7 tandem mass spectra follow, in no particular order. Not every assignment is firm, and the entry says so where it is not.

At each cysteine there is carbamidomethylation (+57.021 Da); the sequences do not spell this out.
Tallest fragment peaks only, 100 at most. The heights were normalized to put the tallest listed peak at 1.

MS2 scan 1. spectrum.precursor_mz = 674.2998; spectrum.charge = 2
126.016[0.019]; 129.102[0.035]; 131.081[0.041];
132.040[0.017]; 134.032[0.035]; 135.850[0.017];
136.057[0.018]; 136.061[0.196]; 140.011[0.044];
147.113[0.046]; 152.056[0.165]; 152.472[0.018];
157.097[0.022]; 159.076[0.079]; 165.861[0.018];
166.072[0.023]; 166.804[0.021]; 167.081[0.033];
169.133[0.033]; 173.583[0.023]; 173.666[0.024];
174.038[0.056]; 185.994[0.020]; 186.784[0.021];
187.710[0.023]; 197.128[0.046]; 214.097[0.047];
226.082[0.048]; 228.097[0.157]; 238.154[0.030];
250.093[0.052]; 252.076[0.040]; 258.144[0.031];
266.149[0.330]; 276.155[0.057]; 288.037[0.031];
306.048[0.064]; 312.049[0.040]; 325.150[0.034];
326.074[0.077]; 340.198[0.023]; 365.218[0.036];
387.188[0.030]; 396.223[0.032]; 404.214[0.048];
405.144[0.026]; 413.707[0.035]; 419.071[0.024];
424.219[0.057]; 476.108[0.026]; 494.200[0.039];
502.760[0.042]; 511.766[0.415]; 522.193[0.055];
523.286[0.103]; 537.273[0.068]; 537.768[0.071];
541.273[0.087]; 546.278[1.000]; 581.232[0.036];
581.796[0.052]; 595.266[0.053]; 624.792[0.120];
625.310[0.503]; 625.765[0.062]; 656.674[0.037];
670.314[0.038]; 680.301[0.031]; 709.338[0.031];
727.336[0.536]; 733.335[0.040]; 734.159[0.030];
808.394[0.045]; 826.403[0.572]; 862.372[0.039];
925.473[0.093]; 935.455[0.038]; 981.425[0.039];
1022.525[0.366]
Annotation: y1+ (147.11) | y2+ (276.16) | y3+ (404.21) | y4+ (541.27) | y5+ (670.31) | y6+ (727.34) | y7+ (826.40) | y7++ (413.71) | y8+ (925.47) | y9+ (1022.53) | y9++ (511.77) | y10++ (595.27) | b2+ (159.08) | b3+ (326.07) | b5+ (522.19) | y1-H2O+ (129.10) | y2-H2O+ (258.14) | y3-NH3+ (387.19) | y7-H2O+ (808.39) | y9-H2O++ (502.76) | y10-H3PO4++ (546.28) | y11-H3PO4++ (581.80) | b3-H3PO4+ (228.10) | b4-H3PO4+ (325.15) | b5-H3PO4+ (424.22) | b6-H3PO4+ (523.29) | a2+ (131.08) | a5+ (494.20) | parent-H3PO4++ (625.31) | internal VG (157.10) | internal PV-CO (169.13) | internal PV (197.13)
Ranking:
1. SAS(+79.97)PVVGEHQEK | very strong, 99%
Chemical formula: C53H87N16O23P | Precursor error: -1.3 ppm | Matched intensity: 68% | Observed mass: 1346.585 Da | Residues the ladder does not order: S1-A2

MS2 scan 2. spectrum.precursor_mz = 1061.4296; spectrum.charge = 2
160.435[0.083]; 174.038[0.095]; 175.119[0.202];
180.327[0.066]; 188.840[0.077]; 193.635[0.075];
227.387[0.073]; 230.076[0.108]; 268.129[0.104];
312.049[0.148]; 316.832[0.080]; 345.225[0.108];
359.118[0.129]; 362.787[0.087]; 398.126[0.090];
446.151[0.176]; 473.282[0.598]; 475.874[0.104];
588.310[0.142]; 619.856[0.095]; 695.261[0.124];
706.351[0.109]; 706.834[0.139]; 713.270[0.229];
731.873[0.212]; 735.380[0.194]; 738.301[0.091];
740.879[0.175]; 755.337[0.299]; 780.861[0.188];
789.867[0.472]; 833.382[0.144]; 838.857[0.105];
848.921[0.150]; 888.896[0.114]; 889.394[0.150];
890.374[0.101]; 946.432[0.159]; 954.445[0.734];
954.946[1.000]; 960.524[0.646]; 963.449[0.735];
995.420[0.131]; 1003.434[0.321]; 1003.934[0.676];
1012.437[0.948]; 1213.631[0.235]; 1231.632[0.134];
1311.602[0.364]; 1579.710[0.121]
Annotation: y1+ (175.12) | y3+ (345.23) | y4+ (473.28) | y5+ (588.31) | y6+ (735.38) | y8+ (960.52) | y11+ (1311.60) | y12++ (706.83) | y14++ (838.86) | b2+ (230.08) | b3+ (359.12) | b4+ (446.15) | y11-H3PO4+ (1213.63) | y14-H3PO4++ (789.87) | y15-H3PO4++ (833.38) | b7-H3PO4+ (713.27) | parent-H3PO4++ (1012.44)
Ranking:
1. NDESPS(+79.97)TPSS(+79.97)PKFDQGLR | moderate, 65%
2. NDESPST(+79.97)PSS(+79.97)PKFDQGLR | very weak, 30%
The peaks do not settle the modification site.
Observed mass: 2120.845 Da

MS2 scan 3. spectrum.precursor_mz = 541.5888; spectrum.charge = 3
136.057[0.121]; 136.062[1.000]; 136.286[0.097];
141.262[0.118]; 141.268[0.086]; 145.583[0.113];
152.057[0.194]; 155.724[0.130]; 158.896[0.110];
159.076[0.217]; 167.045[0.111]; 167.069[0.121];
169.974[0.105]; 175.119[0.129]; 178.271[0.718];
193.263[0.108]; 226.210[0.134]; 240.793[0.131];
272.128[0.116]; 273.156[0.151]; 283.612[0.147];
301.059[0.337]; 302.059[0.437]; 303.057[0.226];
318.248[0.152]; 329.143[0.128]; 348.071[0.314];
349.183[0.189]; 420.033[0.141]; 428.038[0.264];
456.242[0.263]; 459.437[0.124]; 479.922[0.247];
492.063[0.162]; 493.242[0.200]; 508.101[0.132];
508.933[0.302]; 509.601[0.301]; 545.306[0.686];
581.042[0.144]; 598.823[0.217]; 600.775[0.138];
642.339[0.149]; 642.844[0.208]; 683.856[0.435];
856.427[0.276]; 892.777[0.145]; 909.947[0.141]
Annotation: y1+ (175.12) | y3+ (349.18) | y5+ (545.31) | y5++ (273.16) | y8+ (856.43) | y11++ (598.82) | y12++ (642.34) | b2+ (159.08) | y13-H3PO4++ (683.86) | b4-H3PO4+ (329.14) | parent-H3PO4+++ (508.93) | y12++ iso1 (642.84)
Ranking:
1. SAT(+79.97)SINLSSHPVSSR | weak, 60%
2. SATS(+79.97)INLSSHPVSSR | very weak, 35%
The peaks do not settle the modification site.
Observed mass: 1621.745 Da

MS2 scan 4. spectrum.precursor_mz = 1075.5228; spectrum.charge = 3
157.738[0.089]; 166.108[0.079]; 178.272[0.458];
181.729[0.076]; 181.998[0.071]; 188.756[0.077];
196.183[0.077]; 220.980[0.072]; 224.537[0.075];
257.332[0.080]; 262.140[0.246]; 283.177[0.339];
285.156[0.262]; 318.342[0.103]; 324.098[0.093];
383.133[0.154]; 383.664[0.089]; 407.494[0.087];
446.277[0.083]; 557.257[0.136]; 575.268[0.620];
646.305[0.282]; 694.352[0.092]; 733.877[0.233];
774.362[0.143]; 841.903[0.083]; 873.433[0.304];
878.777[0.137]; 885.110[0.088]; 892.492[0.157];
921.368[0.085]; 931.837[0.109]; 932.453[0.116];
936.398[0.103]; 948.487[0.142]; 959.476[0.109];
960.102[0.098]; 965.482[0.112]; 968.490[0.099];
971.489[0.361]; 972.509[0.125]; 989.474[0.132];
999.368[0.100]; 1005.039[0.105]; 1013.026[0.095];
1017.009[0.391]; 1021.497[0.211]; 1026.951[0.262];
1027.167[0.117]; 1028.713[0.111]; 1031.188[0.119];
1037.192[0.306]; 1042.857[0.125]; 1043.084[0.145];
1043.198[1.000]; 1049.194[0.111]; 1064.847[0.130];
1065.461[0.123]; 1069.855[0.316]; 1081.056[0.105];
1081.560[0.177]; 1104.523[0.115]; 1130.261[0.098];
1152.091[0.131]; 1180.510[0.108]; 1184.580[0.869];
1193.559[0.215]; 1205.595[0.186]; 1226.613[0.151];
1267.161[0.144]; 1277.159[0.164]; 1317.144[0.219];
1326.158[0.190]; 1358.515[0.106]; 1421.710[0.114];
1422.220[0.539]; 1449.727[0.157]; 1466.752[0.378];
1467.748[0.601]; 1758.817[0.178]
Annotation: no ion series assigned
Ranking: none found
Observed mass: 3223.547 Da

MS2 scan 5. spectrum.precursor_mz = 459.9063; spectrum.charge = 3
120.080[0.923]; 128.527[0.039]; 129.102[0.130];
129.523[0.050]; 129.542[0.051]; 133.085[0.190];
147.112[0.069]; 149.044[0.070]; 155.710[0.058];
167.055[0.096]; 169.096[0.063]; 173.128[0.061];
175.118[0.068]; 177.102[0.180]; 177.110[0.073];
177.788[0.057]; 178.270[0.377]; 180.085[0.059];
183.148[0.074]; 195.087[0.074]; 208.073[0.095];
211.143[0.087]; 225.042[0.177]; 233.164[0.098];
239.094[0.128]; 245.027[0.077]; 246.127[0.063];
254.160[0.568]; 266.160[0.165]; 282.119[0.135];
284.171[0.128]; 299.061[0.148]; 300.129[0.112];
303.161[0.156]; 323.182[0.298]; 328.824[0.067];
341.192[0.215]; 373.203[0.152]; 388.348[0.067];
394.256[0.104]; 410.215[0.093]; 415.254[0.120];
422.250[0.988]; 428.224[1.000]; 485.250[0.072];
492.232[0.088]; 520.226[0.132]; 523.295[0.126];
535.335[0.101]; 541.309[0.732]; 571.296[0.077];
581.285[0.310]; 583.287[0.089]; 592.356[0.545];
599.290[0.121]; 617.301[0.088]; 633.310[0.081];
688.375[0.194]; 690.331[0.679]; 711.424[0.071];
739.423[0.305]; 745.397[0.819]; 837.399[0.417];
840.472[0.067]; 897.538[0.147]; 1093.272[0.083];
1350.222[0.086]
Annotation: y1+ (147.11) | y2+ (284.17) | y3+ (341.19) | y4+ (428.22) | y5+ (541.31) | y6+ (688.38) | y7+ (745.40) | y7++ (373.20) | b2+ (254.16) | b4+ (520.23) | b5+ (633.31) | b6+ (690.33) | b7+ (837.40) | y1-H2O+ (129.10) | y2-H2O+ (266.16) | y4-H2O+ (410.22) | y5-H2O+ (523.30) | y8-H2O+ (840.47) | b3-H3PO4+ (323.18) | b4-H3PO4+ (422.25) | b5-H3PO4+ (535.34) | b6-H3PO4+ (592.36) | b7-H3PO4+ (739.42) | a4+ (492.23) | internal GH (195.09) | internal SGH (282.12) | F immonium (120.08)
Ranking:
1. RPS(+79.97)VIGFLSGHK | very strong, 99%
Chemical formula: C59H97N18O18P | Precursor error: +0.4 ppm | Matched intensity: 69% | Observed mass: 1376.697 Da | Residues the ladder does not order: R1-P2, S3-V4

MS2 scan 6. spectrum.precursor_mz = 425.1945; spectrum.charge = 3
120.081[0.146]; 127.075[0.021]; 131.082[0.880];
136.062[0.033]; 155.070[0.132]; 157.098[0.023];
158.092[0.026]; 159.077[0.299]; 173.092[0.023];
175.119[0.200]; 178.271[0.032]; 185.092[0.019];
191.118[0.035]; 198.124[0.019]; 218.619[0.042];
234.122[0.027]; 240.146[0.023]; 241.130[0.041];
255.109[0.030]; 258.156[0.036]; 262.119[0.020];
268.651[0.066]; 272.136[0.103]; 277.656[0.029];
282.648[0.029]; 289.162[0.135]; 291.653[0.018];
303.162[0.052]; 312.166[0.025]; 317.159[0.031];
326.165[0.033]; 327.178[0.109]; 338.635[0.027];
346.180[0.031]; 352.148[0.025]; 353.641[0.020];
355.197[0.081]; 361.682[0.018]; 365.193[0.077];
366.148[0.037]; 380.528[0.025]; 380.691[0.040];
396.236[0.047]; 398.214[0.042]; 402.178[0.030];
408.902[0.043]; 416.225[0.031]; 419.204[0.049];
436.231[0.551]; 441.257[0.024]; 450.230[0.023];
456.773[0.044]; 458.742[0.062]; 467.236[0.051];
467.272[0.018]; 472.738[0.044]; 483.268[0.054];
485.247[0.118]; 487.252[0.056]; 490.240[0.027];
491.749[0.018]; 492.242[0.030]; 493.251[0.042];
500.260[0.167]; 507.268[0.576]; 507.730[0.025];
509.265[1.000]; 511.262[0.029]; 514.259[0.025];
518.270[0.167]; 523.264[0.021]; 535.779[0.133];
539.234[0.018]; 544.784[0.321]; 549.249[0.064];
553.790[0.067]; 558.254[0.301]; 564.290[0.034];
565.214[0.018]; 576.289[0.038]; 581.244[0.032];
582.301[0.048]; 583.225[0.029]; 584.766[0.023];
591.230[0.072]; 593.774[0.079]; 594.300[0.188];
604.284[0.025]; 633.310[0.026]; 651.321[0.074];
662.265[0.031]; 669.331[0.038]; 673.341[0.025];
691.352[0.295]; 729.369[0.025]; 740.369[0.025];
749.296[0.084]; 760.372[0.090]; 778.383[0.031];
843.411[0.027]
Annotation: y1+ (175.12) | y2+ (289.16) | y3+ (436.23) | y3++ (218.62) | y4+ (507.27) | y5+ (594.30) | y6+ (691.35) | y6++ (346.18) | y8++ (507.73) | y9++ (558.25) | y10++ (593.77) | b2+ (159.08) | b4+ (416.23) | b5+ (583.23) | y1-NH3+ (158.09) | y2-NH3+ (272.14) | y4-NH3+ (490.24) | y5-H2O+ (576.29) | y6-H2O+ (673.34) | y7-H3PO4+ (760.37) | y7-H3PO4++ (380.69) | y8-H3PO4++ (458.74) | y9-H3PO4++ (509.27) | y9-H2O++ (549.25) | y10-H3PO4++ (544.78) | y10-H2O++ (584.77) | b4-H2O+ (398.21) | b5-H3PO4+ (485.25) | b5-H2O+ (565.21) | b6-H3PO4+ (582.30) | b6-H2O+ (662.27) | b6-H3PO4++ (291.65) | b7-H3PO4+ (669.33) | b7-H2O+ (749.30) | b8-H3PO4+ (740.37) | a2+ (131.08) | internal PS-CO (157.10) | internal AT (173.09) | internal PS (185.09) | internal FN-CO (234.12) | internal TR-H2O (240.15) | internal TR (258.16) | internal FN (262.12) | F immonium (120.08)
Ranking:
1. SATRS(+79.97)PSAFNR | very strong, 98%
Chemical formula: C49H81N18O20P | Precursor error: +0.4 ppm | Matched intensity: 71% | Observed mass: 1272.562 Da | Residues the ladder does not order: none

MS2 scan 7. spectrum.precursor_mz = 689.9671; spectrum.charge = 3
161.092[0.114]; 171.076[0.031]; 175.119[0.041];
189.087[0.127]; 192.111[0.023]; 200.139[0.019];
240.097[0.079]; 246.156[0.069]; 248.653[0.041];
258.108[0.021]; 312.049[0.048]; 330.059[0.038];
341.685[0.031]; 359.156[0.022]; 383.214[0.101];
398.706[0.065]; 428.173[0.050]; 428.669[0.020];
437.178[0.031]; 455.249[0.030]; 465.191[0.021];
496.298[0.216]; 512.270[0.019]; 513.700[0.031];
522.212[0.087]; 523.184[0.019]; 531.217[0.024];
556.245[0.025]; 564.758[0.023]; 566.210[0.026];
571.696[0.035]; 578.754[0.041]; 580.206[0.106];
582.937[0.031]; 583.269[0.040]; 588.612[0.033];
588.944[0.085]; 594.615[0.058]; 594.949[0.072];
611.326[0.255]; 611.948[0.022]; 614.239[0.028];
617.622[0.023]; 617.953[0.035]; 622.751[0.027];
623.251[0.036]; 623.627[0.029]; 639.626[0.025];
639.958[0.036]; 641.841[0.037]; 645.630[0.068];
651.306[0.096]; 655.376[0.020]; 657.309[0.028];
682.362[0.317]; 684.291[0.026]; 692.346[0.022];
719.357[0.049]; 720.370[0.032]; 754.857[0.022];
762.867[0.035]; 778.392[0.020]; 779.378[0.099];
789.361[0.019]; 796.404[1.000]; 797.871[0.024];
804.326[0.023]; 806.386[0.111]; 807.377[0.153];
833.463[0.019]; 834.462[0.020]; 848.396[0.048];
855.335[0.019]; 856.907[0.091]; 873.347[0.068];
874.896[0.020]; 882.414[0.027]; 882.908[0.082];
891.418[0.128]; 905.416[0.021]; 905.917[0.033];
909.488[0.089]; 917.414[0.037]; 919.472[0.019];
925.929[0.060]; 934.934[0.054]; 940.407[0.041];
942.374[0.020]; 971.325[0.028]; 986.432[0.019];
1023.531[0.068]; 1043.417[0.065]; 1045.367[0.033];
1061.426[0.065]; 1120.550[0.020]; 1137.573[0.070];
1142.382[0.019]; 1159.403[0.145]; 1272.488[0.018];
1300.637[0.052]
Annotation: y1+ (175.12) | y2+ (246.16) | y3+ (383.21) | y3++ (192.11) | y4+ (496.30) | y4++ (248.65) | y5+ (611.33) | y6+ (682.36) | y6++ (341.69) | y7+ (796.40) | y7++ (398.71) | y8+ (909.49) | y8++ (455.25) | y9+ (1023.53) | y9++ (512.27) | y10+ (1137.57) | y11+ (1300.64) | y12++ (719.36) | y13++ (762.87) | y14++ (806.39) | y15++ (856.91) | y16++ (940.41) | b2+ (189.09) | b9+ (1045.37) | b9++ (523.18) | b10+ (1159.40) | b10++ (580.21) | b11+ (1272.49) | y7-H2O+ (778.39) | y7-NH3+ (779.38) | y10-NH3+ (1120.55) | y14-NH3++ (797.87) | y15-NH3++ (848.40) | y16-H3PO4++ (891.42) | y17-H3PO4++ (934.93) | b2-H2O+ (171.08) | b3-H3PO4+ (258.11) | b4-H3PO4+ (359.16) | b10-H3PO4+ (1061.43) | b10-NH3+ (1142.38) | b10-H3PO4++ (531.22) | b10-NH3++ (571.70) | a2+ (161.09) | parent-H3PO4+++ (657.31) | parent-NH3+++ (684.29)
Ranking:
1. TSS(+79.97)TSSHYNNINADLHAR | strong, 95%
Chemical formula: C81H127N28O34P | Precursor error: -0.6 ppm | Matched intensity: 65% | Observed mass: 2066.879 Da | Residues the ladder does not order: T1-S2

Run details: The study covers Saccharomyces cerevisiae and Homo sapiens. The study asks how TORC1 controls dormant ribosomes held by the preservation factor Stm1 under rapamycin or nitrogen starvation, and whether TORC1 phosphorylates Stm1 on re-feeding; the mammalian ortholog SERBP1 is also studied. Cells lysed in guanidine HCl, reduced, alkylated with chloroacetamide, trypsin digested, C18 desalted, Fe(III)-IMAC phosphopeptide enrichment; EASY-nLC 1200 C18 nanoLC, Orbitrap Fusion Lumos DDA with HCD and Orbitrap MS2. Acquisition instrument: Orbitrap Fusion Lumos.